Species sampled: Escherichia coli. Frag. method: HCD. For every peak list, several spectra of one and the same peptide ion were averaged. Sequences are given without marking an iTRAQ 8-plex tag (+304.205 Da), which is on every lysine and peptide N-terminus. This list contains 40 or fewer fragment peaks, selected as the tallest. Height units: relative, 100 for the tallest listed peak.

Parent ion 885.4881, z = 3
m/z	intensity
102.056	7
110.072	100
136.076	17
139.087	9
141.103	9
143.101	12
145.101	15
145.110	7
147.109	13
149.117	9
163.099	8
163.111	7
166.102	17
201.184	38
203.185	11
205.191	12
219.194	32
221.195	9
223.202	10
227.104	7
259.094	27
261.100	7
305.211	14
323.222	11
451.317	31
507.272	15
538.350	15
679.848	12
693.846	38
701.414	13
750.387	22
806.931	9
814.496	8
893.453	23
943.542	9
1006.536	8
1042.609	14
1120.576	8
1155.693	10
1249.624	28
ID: SDLSADINEHLIVELYSK
Match probability: 0.99
Other candidates: n/a
Mods: only the fixed ones
Share of listed intensity explained: 58%
Residues whose order the peaks leave open: S1-D2, L3-D6
Marked peaks: 110.072 Imm-H; 693.846 b(10)++; 451.317 y(1); 1249.624 b(9); 893.453 b(6); 750.387 b(11)++; 136.076 Imm-Y; 507.272 b(2); 538.350 y(2); 305.211 tag ion; 1042.609 y(6); 701.414 y(3); 1155.693 y(7); 806.931 b(12)++; 943.542 y(5); 1006.536 b(7); 1120.576 b(8); 814.496 y(4); 102.056 Imm-E